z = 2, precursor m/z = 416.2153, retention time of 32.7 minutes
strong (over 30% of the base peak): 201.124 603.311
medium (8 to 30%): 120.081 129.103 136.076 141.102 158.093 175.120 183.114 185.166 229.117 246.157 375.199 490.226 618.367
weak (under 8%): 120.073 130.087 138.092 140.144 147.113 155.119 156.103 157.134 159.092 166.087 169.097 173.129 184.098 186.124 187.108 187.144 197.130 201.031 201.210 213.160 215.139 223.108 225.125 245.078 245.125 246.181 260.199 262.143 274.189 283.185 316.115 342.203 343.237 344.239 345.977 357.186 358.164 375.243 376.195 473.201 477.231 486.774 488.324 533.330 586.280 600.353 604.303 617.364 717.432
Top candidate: VELDEAR
Assignment confidence: about even, 60%
Not ruled out: DLLDEAR (less likely, 10%)
Another sequence also explains some of the peaks.
Precursor neutral mass: 830.416 Da
Peak annotations for the leading candidate: 175.120 -> y1, 246.157 -> y2, 375.199 -> y3, 490.226 -> y4, 603.311 -> y5, 229.117 -> b2, 342.203 -> b3, 158.093 -> y1-NH3, 357.186 -> y3-H2O, 473.201 -> y4-NH3, 358.164 -> y6-NH3(2+), 201.124 -> a2, 245.078 -> internal DE, 316.115 -> internal DEA

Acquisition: The sample was sourced from Homo sapiens. Experimental condition: strain: HEK293T; material: cells; genotype: Flag-YAP with HA-TAK1 overexpression; extract: anti-Flag immunoprecipitate (YAP). Proteolytic enzyme: trypsin. Tandem mass spectra were obtained on LTQ Orbitrap Elite by means of HCD fragmentation.